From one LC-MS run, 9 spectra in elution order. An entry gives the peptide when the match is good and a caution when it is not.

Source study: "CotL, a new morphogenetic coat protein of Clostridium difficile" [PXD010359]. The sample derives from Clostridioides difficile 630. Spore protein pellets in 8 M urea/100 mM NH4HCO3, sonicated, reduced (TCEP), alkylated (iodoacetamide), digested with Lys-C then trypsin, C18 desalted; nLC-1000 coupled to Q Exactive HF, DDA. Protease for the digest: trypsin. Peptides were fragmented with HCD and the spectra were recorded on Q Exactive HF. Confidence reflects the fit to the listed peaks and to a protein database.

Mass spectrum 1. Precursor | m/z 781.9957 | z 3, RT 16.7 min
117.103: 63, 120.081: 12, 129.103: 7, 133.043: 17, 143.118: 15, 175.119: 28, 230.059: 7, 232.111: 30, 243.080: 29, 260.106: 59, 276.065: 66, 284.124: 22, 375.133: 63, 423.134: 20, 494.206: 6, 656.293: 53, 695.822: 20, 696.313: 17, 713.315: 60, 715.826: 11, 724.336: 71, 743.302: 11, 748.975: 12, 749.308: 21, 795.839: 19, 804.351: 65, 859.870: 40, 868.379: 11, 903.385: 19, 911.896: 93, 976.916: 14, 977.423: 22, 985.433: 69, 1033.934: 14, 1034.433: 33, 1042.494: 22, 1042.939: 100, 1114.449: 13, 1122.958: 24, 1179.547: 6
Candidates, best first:
  VC(+57.02)DFSQC(+57.02)GPNHGSGKPSC(+57.02)H(+57.02)R, 45%
  VC(+57.02)DFSQC(+57.02)GPNHGSGK(+57.02)PSC(+57.02)HR, 20%
The fragments leave the site open.
Ions assigned (best match): 120.081: immonium F, 133.043: immonium C(cam), 175.119: y(1), 232.111: a(2), 260.106: b(2), 276.065: internal C(+57.02)D, 375.133: b(3), 423.134: internal C(+57.02)DF, 695.822: y(12)^2, 713.315: y(5), 715.826: y(13)-NH3^2, 724.336: y(13)^2, 748.975: y(19)^3, 749.308: y(19)^3+i, 795.839: y(14)-NH3^2, 804.351: y(14)^2, 859.870: y(15)-NH3^2, 868.379: y(15)^2, 903.385: y(16)-NH3^2, 911.896: y(16)^2, 976.916: y(17)-NH3^2, 977.423: y(17)-NH3^2+i, 985.433: y(17)^2, 1033.934: y(18)-H2O^2, 1034.433: y(18)-NH3^2, 1042.494: y(9), 1042.939: y(18)^2, 1114.449: y(19)-NH3^2, 1122.958: y(19)^2, 1179.547: y(10)

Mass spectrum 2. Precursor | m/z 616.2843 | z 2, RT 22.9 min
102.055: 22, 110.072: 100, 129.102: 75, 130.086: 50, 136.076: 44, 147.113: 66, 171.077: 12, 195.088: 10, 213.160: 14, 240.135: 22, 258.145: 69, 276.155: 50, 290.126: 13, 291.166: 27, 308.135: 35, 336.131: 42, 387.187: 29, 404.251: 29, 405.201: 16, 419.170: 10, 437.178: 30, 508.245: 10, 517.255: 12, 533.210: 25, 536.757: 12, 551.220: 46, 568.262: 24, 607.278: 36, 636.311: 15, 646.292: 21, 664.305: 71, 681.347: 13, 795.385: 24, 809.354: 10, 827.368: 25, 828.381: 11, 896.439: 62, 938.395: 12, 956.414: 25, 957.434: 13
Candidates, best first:
  (+26.02)-DGHTNLYEEK, 90%
Ions assigned: 102.055: immonium E, 110.072: immonium H, 129.102: y(1)-H2O, 130.086: y(1)-NH3, 136.076: immonium Y, 147.113: y(1), 171.077: a(2), 195.088: internal GH, 258.145: y(2)-H2O, 276.155: y(2), 308.135: a(3), 336.131: b(3), 387.187: y(3)-H2O, 405.201: y(3), 419.170: b(4)-H2O, 437.178: b(4), 508.245: y(8)-H2O^2, 517.255: y(8)^2, 533.210: b(5)-H2O, 536.757: y(9)-H2O^2, 551.220: b(5), 568.262: y(4), 607.278: prec-H2O^2, 636.311: a(6), 646.292: b(6)-H2O, 664.305: b(6), 681.347: y(5), 795.385: y(6), 809.354: b(7)-H2O, 827.368: b(7), 896.439: y(7), 938.395: b(8)-H2O, 956.414: b(8)

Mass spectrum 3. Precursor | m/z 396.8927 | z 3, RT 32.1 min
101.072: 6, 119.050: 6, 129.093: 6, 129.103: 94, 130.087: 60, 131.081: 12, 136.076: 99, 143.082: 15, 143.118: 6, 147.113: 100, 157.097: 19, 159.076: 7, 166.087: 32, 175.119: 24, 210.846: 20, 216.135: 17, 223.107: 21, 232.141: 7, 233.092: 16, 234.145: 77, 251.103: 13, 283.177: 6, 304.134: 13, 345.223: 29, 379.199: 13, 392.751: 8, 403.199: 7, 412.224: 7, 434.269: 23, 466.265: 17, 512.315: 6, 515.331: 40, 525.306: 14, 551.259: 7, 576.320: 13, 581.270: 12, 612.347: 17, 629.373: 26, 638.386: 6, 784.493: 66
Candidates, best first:
  TGVM(+15.99)PK(+57.02)ELIK, 30%
  TGVM(+15.99)PKE(+57.02)LIK, 5%
The fragments leave the site open.
Ions assigned (best match): 129.103: y(1)-H2O, 130.087: y(1)-NH3, 131.081: a(2), 147.113: y(1), 159.076: b(2), 304.134: internal GVM(+15.99), 392.751: y(6)^2, 434.269: y(7)-CH4SO^2, 466.265: y(7)^2, 525.306: internal PK(+57.02)EL, 638.386: internal PK(+57.02)ELI, 784.493: y(6)

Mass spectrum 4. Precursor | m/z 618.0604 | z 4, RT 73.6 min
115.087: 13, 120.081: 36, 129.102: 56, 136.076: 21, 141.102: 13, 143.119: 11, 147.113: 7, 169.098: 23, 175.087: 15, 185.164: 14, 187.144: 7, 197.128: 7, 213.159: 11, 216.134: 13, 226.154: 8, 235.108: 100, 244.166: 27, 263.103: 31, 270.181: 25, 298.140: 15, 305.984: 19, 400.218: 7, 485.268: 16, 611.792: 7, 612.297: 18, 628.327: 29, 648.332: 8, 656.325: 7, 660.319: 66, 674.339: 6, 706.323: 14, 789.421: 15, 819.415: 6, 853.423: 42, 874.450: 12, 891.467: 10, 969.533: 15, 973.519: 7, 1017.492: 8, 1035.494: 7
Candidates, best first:
  DFVSKELDTLPAEMDKTGVM(+15.99)PK with an M+2 precursor, 85%
Ions assigned: 120.081: immonium F, 129.102: y(1)-H2O, 141.102: internal PA-CO, 147.113: y(1), 169.098: internal PA, 216.134: internal SK, 226.154: y(2)-H2O, 235.108: a(2), 244.166: y(2), 263.103: b(2), 298.140: internal PAE, 611.792: y(11)^2, 612.297: y(11)^2+i, 648.332: y(6), 660.319: y(12)^2, 819.415: b(7), 874.450: y(8)-NH3, 891.467: y(8), 1017.492: b(9)-H2O, 1035.494: b(9)

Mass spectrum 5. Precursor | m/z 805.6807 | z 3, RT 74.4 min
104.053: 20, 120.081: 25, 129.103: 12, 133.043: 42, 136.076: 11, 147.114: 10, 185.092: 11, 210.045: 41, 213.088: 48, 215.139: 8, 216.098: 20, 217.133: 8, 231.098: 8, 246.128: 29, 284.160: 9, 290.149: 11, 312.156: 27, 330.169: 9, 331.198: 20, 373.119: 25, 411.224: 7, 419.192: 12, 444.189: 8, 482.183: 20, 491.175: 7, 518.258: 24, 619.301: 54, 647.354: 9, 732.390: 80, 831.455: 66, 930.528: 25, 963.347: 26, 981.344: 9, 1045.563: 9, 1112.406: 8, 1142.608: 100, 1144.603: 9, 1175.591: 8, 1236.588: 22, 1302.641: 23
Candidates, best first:
  C(+57.02)IGC(+57.02)ASC(+57.02)ATMC(+57.02)PDVVITVERD with an M+1 precursor, 99%
Ions assigned: 104.053: immonium M, 133.043: a(1), 185.092: internal PD-CO, 213.088: internal PD, 215.139: internal IT, 246.128: a(2), 290.149: y(2), 312.156: internal PDV, 330.169: internal TVE, 373.119: internal C(+57.02)PD, 411.224: internal PDVV, 419.192: y(3), 491.175: b(4), 518.258: y(4), 619.301: y(5), 732.390: y(6), 831.455: y(7), 930.528: y(8), 963.347: b(9)-H2O, 981.344: b(9), 1045.563: y(9), 1112.406: b(10), 1142.608: y(10), 1302.641: y(11)

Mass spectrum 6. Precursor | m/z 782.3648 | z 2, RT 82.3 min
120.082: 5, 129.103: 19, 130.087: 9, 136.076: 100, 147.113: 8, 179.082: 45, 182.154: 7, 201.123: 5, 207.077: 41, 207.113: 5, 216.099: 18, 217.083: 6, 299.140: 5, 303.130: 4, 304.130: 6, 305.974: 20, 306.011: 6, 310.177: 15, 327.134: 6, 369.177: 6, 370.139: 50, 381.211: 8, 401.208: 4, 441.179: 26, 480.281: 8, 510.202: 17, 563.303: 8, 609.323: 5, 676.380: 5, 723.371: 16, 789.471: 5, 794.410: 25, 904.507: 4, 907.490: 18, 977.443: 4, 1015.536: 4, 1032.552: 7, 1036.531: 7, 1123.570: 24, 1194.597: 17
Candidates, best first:
  (+43.01)-YYASEIANEVAYK, 85%
Ions assigned: 129.103: y(1)-H2O, 130.087: y(1)-NH3, 136.076: immonium Y, 147.113: y(1), 179.082: a(1), 207.077: b(1), 217.083: internal SE, 310.177: y(2), 370.139: b(2), 381.211: y(3), 441.179: b(3), 480.281: y(4), 510.202: b(4)-H2O, 609.323: y(5), 723.371: y(6), 794.410: y(7), 907.490: y(8), 1036.531: y(9), 1123.570: y(10), 1194.597: y(11)

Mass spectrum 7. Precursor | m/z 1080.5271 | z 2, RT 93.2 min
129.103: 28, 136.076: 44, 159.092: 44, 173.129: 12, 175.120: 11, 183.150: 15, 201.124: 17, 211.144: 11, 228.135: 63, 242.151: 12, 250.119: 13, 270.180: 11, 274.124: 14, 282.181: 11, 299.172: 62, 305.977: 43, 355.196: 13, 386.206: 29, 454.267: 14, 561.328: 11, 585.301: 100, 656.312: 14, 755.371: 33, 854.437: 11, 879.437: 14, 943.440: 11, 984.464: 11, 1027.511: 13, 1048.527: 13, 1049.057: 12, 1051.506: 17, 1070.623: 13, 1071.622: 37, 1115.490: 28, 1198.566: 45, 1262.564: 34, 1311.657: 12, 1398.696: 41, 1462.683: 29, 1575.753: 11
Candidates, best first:
  (+43.01)-ALASQALSIFGDHQDVM(+15.99)AAR, 40%
Ions assigned: 175.120: y(1), 228.135: b(2), 299.172: b(3), 386.206: b(4), 585.301: b(6), 943.440: y(8), 984.464: b(19)-H2O^2, 1048.527: prec-CH4SO^2, 1115.490: y(10), 1198.566: y(11)-CH4SO, 1262.564: y(11), 1311.657: y(12)-CH4SO, 1462.683: y(13), 1575.753: y(14)

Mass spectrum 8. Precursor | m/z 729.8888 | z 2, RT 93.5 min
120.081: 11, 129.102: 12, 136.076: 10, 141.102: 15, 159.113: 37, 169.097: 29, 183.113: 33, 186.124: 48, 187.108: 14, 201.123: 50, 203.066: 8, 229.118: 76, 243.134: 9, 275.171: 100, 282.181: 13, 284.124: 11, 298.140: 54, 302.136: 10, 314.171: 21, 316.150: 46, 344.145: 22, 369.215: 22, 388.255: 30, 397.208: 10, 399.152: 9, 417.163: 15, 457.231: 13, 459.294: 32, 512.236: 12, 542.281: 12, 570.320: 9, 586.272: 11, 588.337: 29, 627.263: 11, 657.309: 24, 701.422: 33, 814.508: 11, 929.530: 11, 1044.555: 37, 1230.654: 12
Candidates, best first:
  LDSVDDLLEAIK(+57.02)A, 75%
Ions assigned: 159.113: internal SV-CO, 169.097: internal SV-H2O, 187.108: internal SV, 201.123: a(2), 203.066: internal DS, 229.118: b(2), 243.134: internal LE, 275.171: y(2), 284.124: internal DSV-H2O, 298.140: b(3)-H2O, 302.136: internal DSV, 314.171: internal LEA, 316.150: b(3), 344.145: internal DDL, 388.255: y(3), 397.208: b(4)-H2O, 417.163: internal DSVD, 457.231: internal DDLL, 459.294: y(4), 512.236: b(5)-H2O, 570.320: y(5)-H2O, 588.337: y(5), 627.263: b(6)-H2O, 701.422: y(6), 814.508: y(7), 929.530: y(8), 1044.555: y(9), 1230.654: y(11)

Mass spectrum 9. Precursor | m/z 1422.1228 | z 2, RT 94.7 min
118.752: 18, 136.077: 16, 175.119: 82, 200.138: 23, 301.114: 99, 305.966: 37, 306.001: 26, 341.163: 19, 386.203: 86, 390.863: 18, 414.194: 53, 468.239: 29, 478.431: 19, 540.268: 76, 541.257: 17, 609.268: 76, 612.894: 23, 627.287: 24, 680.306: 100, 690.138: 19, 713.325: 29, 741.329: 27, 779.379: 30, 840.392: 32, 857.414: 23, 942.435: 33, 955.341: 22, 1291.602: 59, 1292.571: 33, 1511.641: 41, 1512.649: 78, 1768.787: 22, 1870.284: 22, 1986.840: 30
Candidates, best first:
  GENIVMNVGC(+57.02)SAVGYGYEYVASTMDR with an M+1 precursor, 85%
Ions assigned: 136.077: immonium Y, 175.119: y(1), 301.114: b(3), 386.203: a(4), 414.194: b(4), 609.268: y(5), 627.287: b(6)-NH3, 680.306: y(6), 741.329: b(7)-NH3, 779.379: y(7), 840.392: b(8)-NH3, 857.414: b(8), 942.435: y(8), 1511.641: y(13), 1512.649: y(13)+i, 1768.787: y(16)